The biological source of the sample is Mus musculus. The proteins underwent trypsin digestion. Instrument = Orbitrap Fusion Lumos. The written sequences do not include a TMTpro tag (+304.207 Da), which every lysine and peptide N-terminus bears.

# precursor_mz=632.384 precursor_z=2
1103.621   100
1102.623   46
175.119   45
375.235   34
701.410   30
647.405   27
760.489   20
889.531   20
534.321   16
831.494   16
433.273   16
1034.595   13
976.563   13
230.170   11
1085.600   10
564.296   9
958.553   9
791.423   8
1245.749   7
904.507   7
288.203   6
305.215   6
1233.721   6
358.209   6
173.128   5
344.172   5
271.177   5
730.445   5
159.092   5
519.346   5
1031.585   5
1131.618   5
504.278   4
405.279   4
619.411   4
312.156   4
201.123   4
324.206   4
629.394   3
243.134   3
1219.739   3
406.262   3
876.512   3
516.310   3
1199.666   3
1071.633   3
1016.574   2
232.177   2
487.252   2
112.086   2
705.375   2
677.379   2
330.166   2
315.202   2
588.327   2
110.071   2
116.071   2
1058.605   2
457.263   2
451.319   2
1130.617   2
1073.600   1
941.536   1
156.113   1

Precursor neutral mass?
The calculation (m/z − 1.00728) × 2 returns 1262.753 Da.

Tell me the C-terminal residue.
Residue: arginine (R).

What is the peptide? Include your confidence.
#1 QTILESIR - near certain, 99%

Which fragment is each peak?
112.086: Imm-R-17, 173.128: internal SI-28, 175.119: y(1), 201.123: internal SI, 243.134: internal LE, 271.177: y(2)-17, 288.203: y(2), 305.215: intact tag, 312.156: internal LES-18, 330.166: internal LES, 358.209: y(3)-17, 375.235: y(3), 405.279: a(1), 433.273: b(1), 457.263: internal TILE, 487.252: y(4)-17, 504.278: y(4), 516.310: b(2)-18, 534.321: b(2), 619.411: a(3), 629.394: b(3)-18, 647.405: b(3), 730.445: y(6), 760.489: b(4), 831.494: y(7), 889.531: b(5), 958.553: b(6)-18, 976.563: b(6), 1071.633: b(7)-18

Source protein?
ATPase family AAA domain-containing protein 3A (Atad3a, Q925I1), residues 219 to 226.

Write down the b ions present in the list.
b1, b2, b3, b4, b5 and b6.